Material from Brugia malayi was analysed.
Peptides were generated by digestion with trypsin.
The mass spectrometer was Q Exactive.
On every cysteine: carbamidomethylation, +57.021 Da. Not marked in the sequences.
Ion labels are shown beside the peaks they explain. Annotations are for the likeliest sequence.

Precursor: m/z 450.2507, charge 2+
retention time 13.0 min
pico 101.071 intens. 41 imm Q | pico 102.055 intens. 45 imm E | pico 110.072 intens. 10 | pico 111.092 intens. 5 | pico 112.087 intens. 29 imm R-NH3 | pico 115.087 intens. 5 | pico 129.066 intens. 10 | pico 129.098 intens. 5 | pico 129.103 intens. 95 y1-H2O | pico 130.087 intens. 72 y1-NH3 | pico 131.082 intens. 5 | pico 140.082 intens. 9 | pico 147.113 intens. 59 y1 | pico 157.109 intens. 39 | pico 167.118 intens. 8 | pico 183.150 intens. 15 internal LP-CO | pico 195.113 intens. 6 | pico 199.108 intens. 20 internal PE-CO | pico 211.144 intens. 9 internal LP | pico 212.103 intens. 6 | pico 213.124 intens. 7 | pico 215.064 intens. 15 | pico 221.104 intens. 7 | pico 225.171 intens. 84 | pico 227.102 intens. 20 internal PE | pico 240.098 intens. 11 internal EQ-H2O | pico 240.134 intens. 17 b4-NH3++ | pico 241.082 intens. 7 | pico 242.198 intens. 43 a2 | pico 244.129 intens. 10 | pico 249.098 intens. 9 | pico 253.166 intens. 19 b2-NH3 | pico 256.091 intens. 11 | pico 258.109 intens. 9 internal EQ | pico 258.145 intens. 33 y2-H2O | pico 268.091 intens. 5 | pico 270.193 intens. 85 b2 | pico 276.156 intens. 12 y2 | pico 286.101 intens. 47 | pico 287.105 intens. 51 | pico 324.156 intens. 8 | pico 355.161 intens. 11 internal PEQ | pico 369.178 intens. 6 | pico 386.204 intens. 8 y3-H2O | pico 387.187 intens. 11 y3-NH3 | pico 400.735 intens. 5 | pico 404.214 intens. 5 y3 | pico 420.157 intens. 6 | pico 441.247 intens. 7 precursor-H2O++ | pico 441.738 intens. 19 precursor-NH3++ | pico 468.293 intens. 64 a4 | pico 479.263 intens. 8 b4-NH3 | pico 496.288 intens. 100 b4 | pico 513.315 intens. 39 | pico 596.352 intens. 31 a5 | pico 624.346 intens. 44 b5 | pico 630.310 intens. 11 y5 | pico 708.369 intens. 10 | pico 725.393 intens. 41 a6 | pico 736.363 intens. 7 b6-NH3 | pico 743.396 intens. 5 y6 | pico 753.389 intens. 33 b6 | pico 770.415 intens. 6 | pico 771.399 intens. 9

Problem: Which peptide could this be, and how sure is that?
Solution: RLPEQEK 99%

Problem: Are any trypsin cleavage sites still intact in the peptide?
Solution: 1 (after R1).

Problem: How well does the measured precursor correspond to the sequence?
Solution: theoretical_mz=450.2509; error=-0.4 ppm.

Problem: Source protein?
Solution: Prion-like-, putative (Bma-ketn-1, A0A4E9FQM8), residues 4290 to 4296.